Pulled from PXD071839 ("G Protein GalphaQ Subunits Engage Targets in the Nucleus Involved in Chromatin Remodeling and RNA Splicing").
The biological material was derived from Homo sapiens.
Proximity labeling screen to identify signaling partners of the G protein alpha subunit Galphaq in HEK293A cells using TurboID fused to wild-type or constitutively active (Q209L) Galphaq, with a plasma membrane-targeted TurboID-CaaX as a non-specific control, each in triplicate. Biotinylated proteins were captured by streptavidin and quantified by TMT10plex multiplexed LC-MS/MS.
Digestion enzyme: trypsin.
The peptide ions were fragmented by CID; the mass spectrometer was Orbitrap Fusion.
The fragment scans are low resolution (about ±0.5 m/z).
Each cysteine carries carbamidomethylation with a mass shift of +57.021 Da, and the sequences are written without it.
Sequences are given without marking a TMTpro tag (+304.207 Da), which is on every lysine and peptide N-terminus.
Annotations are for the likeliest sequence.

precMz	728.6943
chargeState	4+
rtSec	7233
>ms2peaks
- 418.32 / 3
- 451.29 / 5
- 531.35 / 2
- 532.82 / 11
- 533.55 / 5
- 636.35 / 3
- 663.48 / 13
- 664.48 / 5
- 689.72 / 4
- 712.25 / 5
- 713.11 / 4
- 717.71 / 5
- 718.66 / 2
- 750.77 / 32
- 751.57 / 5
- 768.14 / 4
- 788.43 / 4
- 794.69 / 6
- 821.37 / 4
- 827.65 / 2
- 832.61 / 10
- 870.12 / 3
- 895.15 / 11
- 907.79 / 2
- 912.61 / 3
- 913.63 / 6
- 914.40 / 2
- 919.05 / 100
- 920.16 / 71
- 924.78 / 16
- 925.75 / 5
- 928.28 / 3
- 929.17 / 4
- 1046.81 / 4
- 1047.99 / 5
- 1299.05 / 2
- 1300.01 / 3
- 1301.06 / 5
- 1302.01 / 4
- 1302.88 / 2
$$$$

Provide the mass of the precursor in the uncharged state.
2910.748 Da, calculated as (m/z − 1.00728) × 4.

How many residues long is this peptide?
Length: 18 residues.

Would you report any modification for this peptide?
None to report.

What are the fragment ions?
  418.32 b1
  451.29 y1
  531.35 b2
  532.82 b4++
  663.48 y3
  664.48 y3 isotope
  750.77 b15+++
  768.14 y11++
  832.61 y12++
  924.78 y14++
  1046.81 b4-H2O

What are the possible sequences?
LITKPSEGTTLRVEDLVK, 0.99

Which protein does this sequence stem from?
Double-strand break repair protein MRE11 (MRE11, P49959), residues 417 to 434.